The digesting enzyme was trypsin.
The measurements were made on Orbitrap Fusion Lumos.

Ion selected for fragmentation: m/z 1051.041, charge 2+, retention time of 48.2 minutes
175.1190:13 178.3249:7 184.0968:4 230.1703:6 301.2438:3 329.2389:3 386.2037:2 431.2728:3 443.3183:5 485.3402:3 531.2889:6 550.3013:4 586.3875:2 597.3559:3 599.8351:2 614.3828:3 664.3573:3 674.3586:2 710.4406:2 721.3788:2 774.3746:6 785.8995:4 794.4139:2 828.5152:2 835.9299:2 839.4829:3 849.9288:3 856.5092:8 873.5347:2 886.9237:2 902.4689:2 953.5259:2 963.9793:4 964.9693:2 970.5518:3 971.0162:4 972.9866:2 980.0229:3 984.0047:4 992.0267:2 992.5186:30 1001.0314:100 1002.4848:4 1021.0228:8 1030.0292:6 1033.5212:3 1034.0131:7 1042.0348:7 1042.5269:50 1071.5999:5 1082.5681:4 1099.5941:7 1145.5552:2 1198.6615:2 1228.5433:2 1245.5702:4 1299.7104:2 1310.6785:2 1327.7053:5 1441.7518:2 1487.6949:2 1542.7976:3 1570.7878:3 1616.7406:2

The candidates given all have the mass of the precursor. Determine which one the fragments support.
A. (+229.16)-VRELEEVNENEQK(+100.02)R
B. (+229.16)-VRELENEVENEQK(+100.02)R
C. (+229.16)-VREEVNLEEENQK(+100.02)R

B, that is, (+229.16)-VRELENEVENEQK(+100.02)R. Compare the matched b and y ions: 21 for A, 25 for B and 18 for C.

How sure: very likely, 90%
Identified fragments:
y(1)	175.12
intact tag	230.17
a(1)	301.24
b(1)	329.24
y(2)-NH3	386.20
b(2)	485.34
y(3)	531.29
b(7) 2+	550.30
a(3)	586.39
b(3)-NH3	597.36
b(8) 2+	599.84
b(3)	614.38
b(9) 2+	664.36
b(4)-NH3	710.44
b(10) 2+	721.38
y(5)	774.37
b(11) 2+	785.90
a(5)	828.52
b(5)-NH3	839.48
b(12) 2+	849.93
b(5)	856.51
y(13) 2+	886.92
b(6)-NH3	953.53
b(13) 2+	963.98
b(6)	970.55
y(7)	1002.48
precursor-H2O 2+	1042.03
precursor-NH3 2+	1042.53
a(7)	1071.60
b(7)-NH3	1082.57
b(7)	1099.59
b(8)	1198.66
y(9)-NH3	1228.54
y(9)	1245.57
a(9)	1299.71
b(9)-NH3	1310.68
b(9)	1327.71
b(10)	1441.75
y(11)	1487.69
a(11)	1542.80
b(11)	1570.79
y(12)	1616.74